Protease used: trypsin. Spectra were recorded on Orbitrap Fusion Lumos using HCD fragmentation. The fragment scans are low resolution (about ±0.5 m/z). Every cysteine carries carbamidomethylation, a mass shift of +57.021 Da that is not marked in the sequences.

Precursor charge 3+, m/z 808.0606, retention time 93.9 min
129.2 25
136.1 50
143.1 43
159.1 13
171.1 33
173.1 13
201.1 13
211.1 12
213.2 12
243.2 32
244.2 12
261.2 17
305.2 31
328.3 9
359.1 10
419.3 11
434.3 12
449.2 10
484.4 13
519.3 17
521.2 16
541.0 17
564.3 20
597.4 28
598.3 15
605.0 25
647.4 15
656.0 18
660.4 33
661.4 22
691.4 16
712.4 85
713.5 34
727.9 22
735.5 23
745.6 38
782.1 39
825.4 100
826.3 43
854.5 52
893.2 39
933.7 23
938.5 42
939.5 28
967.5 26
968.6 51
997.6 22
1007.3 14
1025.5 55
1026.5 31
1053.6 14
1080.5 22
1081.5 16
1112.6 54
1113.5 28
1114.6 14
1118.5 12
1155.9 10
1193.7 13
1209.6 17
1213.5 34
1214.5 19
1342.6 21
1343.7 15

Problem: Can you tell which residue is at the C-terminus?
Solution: Lysine [K].

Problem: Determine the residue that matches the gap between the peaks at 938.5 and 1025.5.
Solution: Observed 87.0, residue mass 87.0, matched to serine (S).

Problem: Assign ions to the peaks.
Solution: 305.2: y3 | 434.3: y4 | 597.4: y5 | 712.4: y6 | 825.4: y7 | 938.5: y8 | 1025.5: y9 | 1112.6: y10 | 1213.5: y11 | 1342.6: y12 | 171.1: b2 | 449.2: b4 | 691.4: b6 | 854.5: b7 | 967.5: b8 | 484.4: b8++ | 1080.5: b9 | 1209.6: b10 | 656.0: b11++ | 129.2: y1-H2O | 143.1: a2 | 136.1: imm. Y | 713.5: y6 isotope | 826.3: y7 isotope | 939.5: y8 isotope | 1026.5: y9 isotope | 1081.5: b9 isotope | 1113.5: y10 isotope | 1214.5: y11 isotope | 1343.7: y12 isotope

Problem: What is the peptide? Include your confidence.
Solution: AVYDNQYLLETSSLLDYEGTK (confidence 99%)

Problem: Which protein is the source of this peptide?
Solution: Protocadherin 9 (Pcdh9, F8VPK8), residues 413 to 433.

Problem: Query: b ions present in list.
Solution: b2, b4, b6, b7, b8, b9, b10 and b11.

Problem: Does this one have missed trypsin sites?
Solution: No site was missed.